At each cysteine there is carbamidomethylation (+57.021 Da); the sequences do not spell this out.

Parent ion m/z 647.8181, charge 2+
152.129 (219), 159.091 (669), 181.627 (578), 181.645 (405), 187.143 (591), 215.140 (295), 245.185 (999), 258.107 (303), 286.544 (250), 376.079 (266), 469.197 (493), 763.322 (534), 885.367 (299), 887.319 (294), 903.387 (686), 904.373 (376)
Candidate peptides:
1. QELDYNWTLL | moderate
Fragment matches: imm(W) at 159.091, int TL-CO at 187.143, int TL at 215.140, y2 at 245.185, b2 at 258.107, b4-NH3 at 469.197, b6 at 763.322

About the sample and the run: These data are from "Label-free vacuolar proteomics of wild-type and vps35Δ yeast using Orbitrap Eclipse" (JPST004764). Material from Saccharomyces cerevisiae was analysed. Conditions of this sample: strain: BY4741; material: isolated vacuoles; genotype: wild type; time: stationary phase. Digestion of the proteins employed trypsin. Peptides were fragmented with HCD and the spectra were recorded on Orbitrap Eclipse.